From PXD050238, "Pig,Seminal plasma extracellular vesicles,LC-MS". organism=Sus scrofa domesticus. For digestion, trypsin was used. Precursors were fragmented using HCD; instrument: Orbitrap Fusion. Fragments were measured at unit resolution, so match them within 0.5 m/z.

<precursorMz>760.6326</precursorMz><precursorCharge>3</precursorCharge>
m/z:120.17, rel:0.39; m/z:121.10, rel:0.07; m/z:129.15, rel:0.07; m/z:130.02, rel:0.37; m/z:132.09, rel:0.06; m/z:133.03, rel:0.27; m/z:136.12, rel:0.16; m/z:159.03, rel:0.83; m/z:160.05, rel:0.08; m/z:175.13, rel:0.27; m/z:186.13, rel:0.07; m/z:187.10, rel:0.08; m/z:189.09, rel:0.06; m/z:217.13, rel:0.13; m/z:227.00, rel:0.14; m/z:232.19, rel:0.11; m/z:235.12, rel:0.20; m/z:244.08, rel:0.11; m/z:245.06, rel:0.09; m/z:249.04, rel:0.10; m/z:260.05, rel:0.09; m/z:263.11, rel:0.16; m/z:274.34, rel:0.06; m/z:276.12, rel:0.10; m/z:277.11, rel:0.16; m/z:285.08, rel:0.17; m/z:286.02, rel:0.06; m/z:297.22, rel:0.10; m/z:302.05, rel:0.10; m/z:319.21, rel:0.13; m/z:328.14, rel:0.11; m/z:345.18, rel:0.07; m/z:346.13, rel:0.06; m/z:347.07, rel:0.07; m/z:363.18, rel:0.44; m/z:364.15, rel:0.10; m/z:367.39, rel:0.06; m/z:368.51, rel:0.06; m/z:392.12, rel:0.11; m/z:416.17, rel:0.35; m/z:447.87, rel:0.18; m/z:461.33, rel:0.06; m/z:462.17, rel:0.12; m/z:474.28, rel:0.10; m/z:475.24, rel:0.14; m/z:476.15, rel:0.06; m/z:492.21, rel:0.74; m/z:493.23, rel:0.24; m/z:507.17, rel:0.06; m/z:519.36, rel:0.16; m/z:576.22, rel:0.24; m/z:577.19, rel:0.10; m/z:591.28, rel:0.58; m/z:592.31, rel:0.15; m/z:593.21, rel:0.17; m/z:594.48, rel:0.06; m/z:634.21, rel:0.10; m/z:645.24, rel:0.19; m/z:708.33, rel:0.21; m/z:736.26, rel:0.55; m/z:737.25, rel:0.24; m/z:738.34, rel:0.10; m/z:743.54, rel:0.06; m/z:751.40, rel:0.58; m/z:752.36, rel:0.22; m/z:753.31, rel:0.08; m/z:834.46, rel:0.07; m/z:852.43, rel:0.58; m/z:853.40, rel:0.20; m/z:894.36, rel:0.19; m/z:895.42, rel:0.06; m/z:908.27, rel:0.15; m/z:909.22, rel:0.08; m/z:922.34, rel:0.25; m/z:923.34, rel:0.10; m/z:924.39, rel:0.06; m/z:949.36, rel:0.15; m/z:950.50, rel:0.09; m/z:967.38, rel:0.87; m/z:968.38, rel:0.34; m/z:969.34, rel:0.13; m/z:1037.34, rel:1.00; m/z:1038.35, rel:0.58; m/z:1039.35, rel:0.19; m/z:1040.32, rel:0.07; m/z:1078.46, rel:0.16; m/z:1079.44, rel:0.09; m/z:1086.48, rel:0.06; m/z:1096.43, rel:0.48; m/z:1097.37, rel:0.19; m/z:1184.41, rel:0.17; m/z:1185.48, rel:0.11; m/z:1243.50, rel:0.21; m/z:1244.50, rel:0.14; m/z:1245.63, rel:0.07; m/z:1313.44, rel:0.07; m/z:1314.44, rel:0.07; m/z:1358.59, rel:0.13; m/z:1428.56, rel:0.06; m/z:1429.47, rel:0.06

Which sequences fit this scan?
- SRGDC[Carbamidomethyl]C[Carbamidomethyl]WDFEDTC[Carbamidomethyl]VESTR [0.99]

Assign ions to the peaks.
b_8 at 1037.34 | y_8 at 967.38 | imm(W) at 159.03 | y_4 at 492.21 | y_7 at 852.43 | b_8 M+1 at 1038.35 | y_6 at 751.40 | y_5 at 591.28 | b_6 at 736.26 | y_9 at 1096.43 | y_3 at 363.18 | imm(F) at 120.17 | b_4 at 416.17 | y_8 M+1 at 968.38 | y_1 at 175.13 | b_7 at 922.34 | b_6 M+1 at 737.25 | y_4 M+1 at 493.23 | b_5 at 576.22 | y_6 M+1 at 752.36 | y_10 at 1243.50 | y_7 M+1 at 853.40 | y_9 M+1 at 1097.37 | a_7 at 894.36 | b_9 at 1184.41 | b_9^2+ at 593.21 | b_8^2+ at 519.36 | y_9-H2O at 1078.46 | y_8-H2O at 949.36 | y_5 M+1 at 592.31 | y_4-NH3 at 475.24 | y_10 M+1 at 1244.50 | y_11 at 1358.59 | b_9 M+1 at 1185.48 | b_2 at 244.08 | b_7 M+1 at 923.34 | b_5 M+1 at 577.19 | y_2 at 276.12 | y_3 M+1 at 364.15 | y_8-H2O M+1 at 950.50 | y_9-H2O M+1 at 1079.44 | b_10 at 1313.44 | y_3-H2O at 345.18 | y_7-H2O at 834.46 | y_4-NH3 M+1 at 476.15 | b_11 at 1428.56 | b_11 M+1 at 1429.47

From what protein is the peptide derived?
Ectonucleotide pyrophosphatase/phosphodiesterase family member 3 (ENPP3, K7GMV8), residues 77 to 94; it is shared, with other genes numbering 15.

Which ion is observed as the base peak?
What appears at m/z 1037.34 is b_8, namely the first 8 residues (SRGDCCWD), charge 1+.